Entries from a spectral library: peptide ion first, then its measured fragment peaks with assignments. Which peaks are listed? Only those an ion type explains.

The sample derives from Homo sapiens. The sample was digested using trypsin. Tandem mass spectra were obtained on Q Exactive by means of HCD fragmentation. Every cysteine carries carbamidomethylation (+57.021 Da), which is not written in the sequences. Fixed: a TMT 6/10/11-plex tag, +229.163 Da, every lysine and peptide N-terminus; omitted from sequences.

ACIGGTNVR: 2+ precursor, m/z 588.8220
112.0869	9	imm. R-NH3
158.0923	28	y1-NH3
175.1189	100	y1
230.1703	93	intact tag
257.1612	12	y2-NH3
273.2126	26	a1
274.1877	10	y2
301.2079	26	b1
371.2043	17	y3-NH3
433.2443	15	a2
443.2265	9	b2-H2O
461.2388	69	b2
546.3292	22	a3
574.3235	26	b3
579.8174	11	precursor-H2O^2
603.3210	38	y6
631.3454	30	b4
688.3671	47	b5
716.4060	25	y7
761.4194	21	a6
771.4035	18	b6-H2O
789.4147	35	b6
875.4634	13	a7
876.4376	50	y8
885.4506	11	b7-H2O
903.4579	72	b7
974.5294	16	a8
1002.5280	15	b8
How sure: 0.99

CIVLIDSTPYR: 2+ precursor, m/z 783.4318
133.0430	31	imm. C(cam)
136.0758	36	imm. Y
158.0923	21	y1-NH3
175.1190	100	y1
230.1703	84	intact tag
321.1561	63	y2-NH3
338.1834	10	y2
362.2064	24	a1
390.2016	47	b1
418.2090	43	y3-NH3
435.2359	18	y3
475.2904	18	a2
503.2858	38	b2
602.3551	47	b3
623.3157	79	y5
715.4392	54	b4
738.3438	12	y6
774.4238	14	precursor-H2O^2
828.5247	20	b5
851.4275	10	y7
943.5506	37	b6
964.5098	13	y8
1063.5784	11	y9
How sure: 0.99

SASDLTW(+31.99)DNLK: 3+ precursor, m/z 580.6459
230.1705	43	intact tag
317.2028	4	b1
334.1036	2	internal-W(+31.99)D
376.2767	54	y1
388.2406	5	b2
457.2619	2	b3-H2O
475.2728	6	b3
489.3616	18	y2
572.2895	3	b4-H2O
586.3782	7	y3-NH3
590.3002	100	b4
603.4048	14	y3
675.3896	5	a5
701.4053	9	y4-NH3
703.3843	29	b5
718.4319	13	y4
776.4359	2	a6
786.4217	8	b6-H2O
804.4328	8	b6
919.4744	5	y5-NH3
936.5007	4	y5
1137.5284	5	b8
How sure: 0.90